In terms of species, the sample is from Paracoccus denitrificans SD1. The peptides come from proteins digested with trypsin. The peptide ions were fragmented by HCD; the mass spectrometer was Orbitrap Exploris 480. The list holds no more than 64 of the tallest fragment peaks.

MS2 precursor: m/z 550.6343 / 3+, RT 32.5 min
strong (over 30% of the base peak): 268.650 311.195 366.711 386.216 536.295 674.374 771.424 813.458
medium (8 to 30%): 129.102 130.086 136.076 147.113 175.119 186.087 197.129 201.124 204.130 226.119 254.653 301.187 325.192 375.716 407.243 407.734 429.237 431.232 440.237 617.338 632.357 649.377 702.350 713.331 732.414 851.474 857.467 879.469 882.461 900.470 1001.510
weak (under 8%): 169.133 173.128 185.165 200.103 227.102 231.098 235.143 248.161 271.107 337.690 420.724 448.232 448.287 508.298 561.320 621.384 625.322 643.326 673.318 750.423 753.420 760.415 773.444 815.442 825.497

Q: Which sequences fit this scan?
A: RLHEITEPPESLTK, very strong, 99%

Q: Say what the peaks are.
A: 129.102 y1-H2O, 130.086 y1-NH3, 147.113 y1, 173.128 internal-SL-CO, 201.124 internal-SL, 204.130 b3 2+, 227.102 internal-EP, 231.098 internal-TE, 248.161 y2, 268.650 b4 2+, 325.192 b5 2+, 337.690 y6 2+, 366.711 b6-H2O 2+, 375.716 b6 2+, 386.216 y7 2+, 431.232 b7-H2O 2+, 440.237 b7 2+, 508.298 a4, 536.295 b4, 621.384 a5, 625.322 internal-PPESLT, 632.357 b5-NH3, 649.377 b5, 674.374 y6, 732.414 b6-H2O, 750.423 b6, 753.420 y7-H2O, 771.424 y7, 851.474 a7, 879.469 b7, 882.461 y8-H2O, 900.470 y8, 1001.510 y9

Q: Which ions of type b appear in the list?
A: b3, b4, b5, b6 and b7.